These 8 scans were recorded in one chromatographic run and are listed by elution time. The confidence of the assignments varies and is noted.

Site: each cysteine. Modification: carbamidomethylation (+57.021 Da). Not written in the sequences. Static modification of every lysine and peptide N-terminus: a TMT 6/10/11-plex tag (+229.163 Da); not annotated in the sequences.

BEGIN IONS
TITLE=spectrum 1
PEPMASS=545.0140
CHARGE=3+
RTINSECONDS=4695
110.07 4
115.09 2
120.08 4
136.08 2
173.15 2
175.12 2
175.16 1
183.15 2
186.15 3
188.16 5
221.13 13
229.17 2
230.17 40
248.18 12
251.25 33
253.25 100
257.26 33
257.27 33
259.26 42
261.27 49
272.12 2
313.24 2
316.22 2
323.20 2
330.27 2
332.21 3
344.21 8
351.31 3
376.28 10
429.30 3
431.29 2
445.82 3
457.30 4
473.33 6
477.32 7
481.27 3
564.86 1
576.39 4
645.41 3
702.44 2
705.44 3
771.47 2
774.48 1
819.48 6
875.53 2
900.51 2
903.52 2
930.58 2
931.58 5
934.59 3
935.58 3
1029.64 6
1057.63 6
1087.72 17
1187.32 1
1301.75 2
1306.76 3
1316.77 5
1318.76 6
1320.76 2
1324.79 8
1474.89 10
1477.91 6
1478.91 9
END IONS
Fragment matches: 376.28 = y1 +K; 477.32 = y2 +T; 576.39 = y3 +V; 705.44 = y4 +E; 819.48 = y5 +N; 645.41 = y7²⁺ +LK; 344.21 = b1 +N; 457.30 = b2 +L; 316.22 = a1; 429.30 = a2; 230.17 = whole tag
Best match: NLKNEVTK
Posterior probability: 90%
Explained intensity: 16%

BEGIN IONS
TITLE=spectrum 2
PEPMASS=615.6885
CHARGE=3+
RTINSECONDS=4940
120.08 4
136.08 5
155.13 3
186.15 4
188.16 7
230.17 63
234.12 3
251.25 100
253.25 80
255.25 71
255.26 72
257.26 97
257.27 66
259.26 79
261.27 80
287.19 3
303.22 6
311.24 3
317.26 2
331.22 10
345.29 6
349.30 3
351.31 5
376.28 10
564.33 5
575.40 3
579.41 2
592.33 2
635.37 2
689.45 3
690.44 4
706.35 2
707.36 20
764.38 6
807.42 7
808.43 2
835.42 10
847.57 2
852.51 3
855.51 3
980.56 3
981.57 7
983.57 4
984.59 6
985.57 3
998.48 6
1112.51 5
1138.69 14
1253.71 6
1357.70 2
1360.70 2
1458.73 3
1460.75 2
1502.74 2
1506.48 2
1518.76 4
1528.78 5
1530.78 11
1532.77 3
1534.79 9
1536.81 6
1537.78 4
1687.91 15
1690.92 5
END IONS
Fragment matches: 376.28 = y1 +K; 847.57 = y3 +NK; 1138.69 = y6 +GAY; 1253.71 = y7 +D; 331.22 = b1 +T; 592.33 = b3 +NF; 707.36 = b4 +D; 764.38 = b5 +G; 835.42 = b6 +A; 998.48 = b7 +Y; 303.22 = a1; 564.33 = a3; 807.42 = a6; 120.08 = immonium F; 136.08 = immonium Y; 230.17 = whole tag
Best match: TNFDGAYNKK
Posterior probability: 90%
Explained intensity: 18%

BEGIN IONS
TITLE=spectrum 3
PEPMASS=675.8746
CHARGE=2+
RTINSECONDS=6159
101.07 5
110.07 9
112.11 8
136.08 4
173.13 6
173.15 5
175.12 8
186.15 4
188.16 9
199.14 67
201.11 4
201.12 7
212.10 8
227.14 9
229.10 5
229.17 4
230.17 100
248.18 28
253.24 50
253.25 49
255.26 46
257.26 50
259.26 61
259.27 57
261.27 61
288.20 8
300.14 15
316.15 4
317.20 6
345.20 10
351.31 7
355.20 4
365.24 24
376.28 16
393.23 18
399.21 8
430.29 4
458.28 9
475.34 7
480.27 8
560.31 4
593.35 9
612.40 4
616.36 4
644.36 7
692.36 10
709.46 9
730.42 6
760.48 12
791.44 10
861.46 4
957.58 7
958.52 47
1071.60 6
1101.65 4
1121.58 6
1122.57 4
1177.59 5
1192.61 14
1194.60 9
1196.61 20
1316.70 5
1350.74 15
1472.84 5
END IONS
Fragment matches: 175.12 = y1 +R; 560.31 = y6; 730.42 = y8 +AV; 861.46 = y9 +M; 958.52 = y10 +P; 393.23 = b1 +Y; 692.36 = b4 +PMA; 791.44 = b5 +V; 365.24 = a1; 1350.74 = precursor; 136.08 = immonium Y; 230.17 = whole tag
Best match: YPMAVVGTAGR
Posterior probability: 90%
Explained intensity: 24%

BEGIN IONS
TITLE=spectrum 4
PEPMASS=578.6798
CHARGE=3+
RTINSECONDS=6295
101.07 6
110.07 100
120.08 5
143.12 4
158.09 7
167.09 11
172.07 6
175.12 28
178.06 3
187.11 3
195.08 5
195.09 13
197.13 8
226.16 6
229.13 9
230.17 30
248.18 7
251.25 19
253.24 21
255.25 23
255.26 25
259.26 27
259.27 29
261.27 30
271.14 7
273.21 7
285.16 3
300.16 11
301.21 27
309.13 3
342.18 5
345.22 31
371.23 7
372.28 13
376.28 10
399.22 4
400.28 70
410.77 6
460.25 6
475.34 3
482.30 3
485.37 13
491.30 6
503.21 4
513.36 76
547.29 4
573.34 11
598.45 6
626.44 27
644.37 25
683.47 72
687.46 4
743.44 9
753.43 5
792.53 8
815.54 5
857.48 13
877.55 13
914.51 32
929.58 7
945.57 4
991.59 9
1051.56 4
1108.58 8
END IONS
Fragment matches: 175.12 = y1 +R; 345.22 = y3 +VA; 460.25 = y4 +D; 573.34 = y5 +L; 644.37 = y6 +A; 743.44 = y7 +V; 857.48 = y8 +N; 914.51 = y9 +G; 1051.56 = y10 +H; 1108.58 = y11 +G; 301.21 = b1 +A; 400.28 = b2 +V; 513.36 = b3 +I; 626.44 = b4 +I; 683.47 = b5 +G; 410.77 = b6²⁺ +H; 877.55 = b7 +G; 991.59 = b8 +N; 158.09 = y1-NH3; 229.13 = y2-NH3; 273.21 = a1; 372.28 = a2; 485.37 = a3; 598.45 = a4; 167.09 = internal GH-CO; 172.07 = internal GN; 195.09 = internal GH; 271.14 = internal GNV; 285.16 = internal NVA; 300.16 = internal ALD; 309.13 = internal HGN; 342.18 = internal GNVA; 399.22 = internal VALD; 110.07 = immonium H; 230.17 = whole tag
Best match: AVIIGHGNVALDVAR
Posterior probability: 99%
Explained intensity: 71%

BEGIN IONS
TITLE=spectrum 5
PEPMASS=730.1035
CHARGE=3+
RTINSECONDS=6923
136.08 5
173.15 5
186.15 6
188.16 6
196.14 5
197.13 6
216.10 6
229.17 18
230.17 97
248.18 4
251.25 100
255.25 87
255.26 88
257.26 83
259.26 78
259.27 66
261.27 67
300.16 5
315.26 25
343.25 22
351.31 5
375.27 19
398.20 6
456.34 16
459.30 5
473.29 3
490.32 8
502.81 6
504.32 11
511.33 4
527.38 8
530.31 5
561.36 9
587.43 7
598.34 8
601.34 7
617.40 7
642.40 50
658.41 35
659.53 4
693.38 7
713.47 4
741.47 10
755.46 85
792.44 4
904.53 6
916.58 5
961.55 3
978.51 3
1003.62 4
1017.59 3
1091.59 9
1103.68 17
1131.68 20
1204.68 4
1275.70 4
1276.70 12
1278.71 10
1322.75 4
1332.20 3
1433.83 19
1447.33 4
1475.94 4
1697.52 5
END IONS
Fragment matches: 490.32 = y2 +NK; 561.36 = y3 +A; 658.41 = y4 +P; 755.46 = y5 +P; 343.25 = b1 +I; 456.34 = b2 +L; 527.38 = b3 +A; 642.40 = b4 +D; 741.47 = b5 +V; 904.53 = b6 +Y; 961.55 = b7 +G; 1433.83 = b9 +KD; 473.29 = y2-NH3; 315.26 = a1; 713.47 = a5; 300.16 = internal LAD; 530.31 = internal GKD; 693.38 = internal YGKD; 136.08 = immonium Y; 230.17 = whole tag
Best match: ILADVYGKDPPANK
Posterior probability: 99%
Explained intensity: 34%

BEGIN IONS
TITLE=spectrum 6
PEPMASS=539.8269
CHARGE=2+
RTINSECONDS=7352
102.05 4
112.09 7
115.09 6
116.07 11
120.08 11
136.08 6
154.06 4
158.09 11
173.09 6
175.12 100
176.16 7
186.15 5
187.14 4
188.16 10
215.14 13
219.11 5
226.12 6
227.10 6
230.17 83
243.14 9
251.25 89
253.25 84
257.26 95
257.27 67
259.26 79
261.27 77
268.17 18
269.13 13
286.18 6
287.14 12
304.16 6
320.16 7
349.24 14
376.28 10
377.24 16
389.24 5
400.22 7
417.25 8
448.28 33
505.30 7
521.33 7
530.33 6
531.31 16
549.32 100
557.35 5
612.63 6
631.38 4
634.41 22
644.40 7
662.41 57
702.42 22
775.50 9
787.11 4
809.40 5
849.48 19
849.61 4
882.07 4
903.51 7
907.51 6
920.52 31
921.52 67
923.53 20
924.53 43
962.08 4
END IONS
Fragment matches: 175.12 = y1 +R; 304.16 = y2 +E; 417.25 = y3 +L; 530.33 = y4 +L; 631.38 = y5 +T; 702.42 = y6 +A; 377.24 = b1 +F; 448.28 = b2 +A; 549.32 = b3 +T; 662.41 = b4 +L; 775.50 = b5 +L; 158.09 = y1-NH3; 287.14 = y2-NH3; 400.22 = y3-NH3; 644.40 = b4-H2O; 349.24 = a1; 521.33 = a3; 634.41 = a4; 531.31 = precursor-NH3²⁺; 268.17 = internal ATL-H2O; 286.18 = internal ATL; 102.05 = immonium E; 112.09 = immonium R-NH3; 120.08 = immonium F; 230.17 = whole tag
Best match: FATLLER
Posterior probability: 99%
Explained intensity: 41%

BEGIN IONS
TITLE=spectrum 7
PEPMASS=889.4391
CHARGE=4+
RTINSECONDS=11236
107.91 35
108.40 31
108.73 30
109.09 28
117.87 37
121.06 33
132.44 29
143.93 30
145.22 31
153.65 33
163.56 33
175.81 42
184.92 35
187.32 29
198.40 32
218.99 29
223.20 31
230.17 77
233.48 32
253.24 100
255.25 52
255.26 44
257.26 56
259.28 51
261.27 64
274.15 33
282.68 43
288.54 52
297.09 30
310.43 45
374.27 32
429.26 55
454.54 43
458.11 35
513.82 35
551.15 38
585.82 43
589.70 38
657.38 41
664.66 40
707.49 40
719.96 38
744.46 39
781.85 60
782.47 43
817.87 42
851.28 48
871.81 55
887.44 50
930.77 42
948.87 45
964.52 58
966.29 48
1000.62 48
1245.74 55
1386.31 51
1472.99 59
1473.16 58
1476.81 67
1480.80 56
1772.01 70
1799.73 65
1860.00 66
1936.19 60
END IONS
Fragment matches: 782.47 = y5; 429.26 = b2 +QA; 657.38 = b4 +ID; 887.44 = b6 +DD; 964.52 = y7-NH3; 230.17 = whole tag
Best match: QAIDDDCNQTGQMTAALLDWPQATFASK
Posterior probability: 60%

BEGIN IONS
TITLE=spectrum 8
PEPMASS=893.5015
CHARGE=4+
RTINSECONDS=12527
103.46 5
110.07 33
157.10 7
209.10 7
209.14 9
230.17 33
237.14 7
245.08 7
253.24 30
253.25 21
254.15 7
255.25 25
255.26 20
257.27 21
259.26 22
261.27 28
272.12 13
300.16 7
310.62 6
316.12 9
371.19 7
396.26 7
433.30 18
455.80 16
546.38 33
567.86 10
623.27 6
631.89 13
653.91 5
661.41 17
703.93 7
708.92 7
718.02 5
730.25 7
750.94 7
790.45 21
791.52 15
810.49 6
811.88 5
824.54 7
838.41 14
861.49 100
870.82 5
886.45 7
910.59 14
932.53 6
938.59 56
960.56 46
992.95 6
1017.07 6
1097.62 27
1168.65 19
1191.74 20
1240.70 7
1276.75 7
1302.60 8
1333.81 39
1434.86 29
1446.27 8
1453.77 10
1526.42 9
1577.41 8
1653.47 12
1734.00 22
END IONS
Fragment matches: 433.30 = y2 +GK; 546.38 = y3 +L; 661.41 = y4 +D; 790.45 = y5 +E; 861.49 = y6 +A; 960.56 = y7 +V; 1097.62 = y8 +H; 1168.65 = y9 +A; 791.52 = b3 +KFG; 396.26 = b3²⁺; 938.59 = b4 +F; 567.86 = b6²⁺ +PV; 1191.74 = b7 +G; 631.89 = b8²⁺ +A; 1333.81 = b9 +A; 1434.86 = b10 +T; 1734.00 = b13 +LAD; 708.92 = b10-H2O²⁺; 910.59 = a4; 157.10 = internal VG; 209.10 = internal AH; 209.14 = internal HV-CO; 237.14 = internal HV; 245.08 = internal DE; 254.15 = internal PVG; 272.12 = internal GVD; 300.16 = internal LAD; 316.12 = internal ADE; 371.19 = internal VGVD; 110.07 = immonium H; 230.17 = whole tag
Best match: KFGFPVGAATLADEVGVDVAAHVAEDLGK
Posterior probability: 99%
Explained intensity: 64%

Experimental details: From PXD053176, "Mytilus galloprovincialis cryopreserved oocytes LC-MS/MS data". This sample is of Mytilus galloprovincialis origin. Sample conditions: material: oocytes; multiplexed conditions: seawater control, DMSO 1.5 M, ethylene glycol 1.5 M, each cryoprotectant with flash freezing or monitored slow freezing; fraction: 6. Enzyme: trypsin. Recorded on LTQ Orbitrap Elite.